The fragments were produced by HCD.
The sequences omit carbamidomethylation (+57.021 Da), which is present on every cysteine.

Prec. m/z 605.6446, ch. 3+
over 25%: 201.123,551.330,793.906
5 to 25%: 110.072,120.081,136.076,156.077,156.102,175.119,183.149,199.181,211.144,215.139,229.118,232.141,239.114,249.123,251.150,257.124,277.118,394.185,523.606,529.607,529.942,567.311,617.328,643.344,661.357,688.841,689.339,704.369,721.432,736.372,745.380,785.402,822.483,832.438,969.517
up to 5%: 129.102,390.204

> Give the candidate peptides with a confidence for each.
{"DIPLLQDHFTLQHTH": "99%"}

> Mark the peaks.
156.08 (y1); 257.12 (y2); 394.19 (y3); 736.37 (y6); 688.84 (y11 2+); 745.38 (y12 2+); 793.91 (y13 2+); 529.61 (y13 3+); 229.12 (b2); 239.11 (y2-H2O); 201.12 (a2); 183.15 (internal IP-CO); 211.14 (internal IP); 215.14 (internal TL); 249.12 (internal FT); 567.31 (internal PLLQD); 704.37 (internal PLLQDH); 110.07 (immonium H); 120.08 (immonium F); 529.94 (y13 3+ 13C); 689.34 (y11 2+ 13C)